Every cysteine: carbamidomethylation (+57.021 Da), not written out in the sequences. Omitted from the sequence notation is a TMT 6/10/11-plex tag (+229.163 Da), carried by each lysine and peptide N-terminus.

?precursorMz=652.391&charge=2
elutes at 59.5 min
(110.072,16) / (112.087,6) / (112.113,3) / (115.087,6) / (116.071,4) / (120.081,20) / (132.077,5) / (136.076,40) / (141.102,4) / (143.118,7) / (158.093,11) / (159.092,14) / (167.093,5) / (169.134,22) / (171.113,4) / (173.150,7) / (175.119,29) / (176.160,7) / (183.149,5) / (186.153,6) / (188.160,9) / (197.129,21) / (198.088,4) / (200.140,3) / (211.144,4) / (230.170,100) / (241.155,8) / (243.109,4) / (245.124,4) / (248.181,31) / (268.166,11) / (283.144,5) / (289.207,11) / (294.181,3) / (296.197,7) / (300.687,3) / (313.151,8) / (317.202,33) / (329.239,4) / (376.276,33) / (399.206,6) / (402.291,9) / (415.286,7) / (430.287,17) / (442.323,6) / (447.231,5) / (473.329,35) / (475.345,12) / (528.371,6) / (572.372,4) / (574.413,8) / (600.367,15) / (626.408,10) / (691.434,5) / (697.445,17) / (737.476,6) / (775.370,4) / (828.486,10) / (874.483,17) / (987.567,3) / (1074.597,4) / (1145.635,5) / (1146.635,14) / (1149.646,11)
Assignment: SVFDHLK
Probability correct: 80%
Not ruled out: -
Measured neutral mass: 1302.767 Da
Annotation:
- y1, 376.276
- y3, 626.408
- y6, 987.567
- b1, 317.202
- b5-H2O 2+, 399.206
- a1, 289.207
- imm H, 110.072
- imm F, 120.081
- tag ion, 230.170

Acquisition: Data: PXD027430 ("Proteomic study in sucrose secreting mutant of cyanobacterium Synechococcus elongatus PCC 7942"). Sample species: Synechococcus elongatus PCC 7942 = FACHB-805. The sample: strain: PCC 7942. The enzyme used for digestion was trypsin. What were the spectra measured on? Q Exactive HF.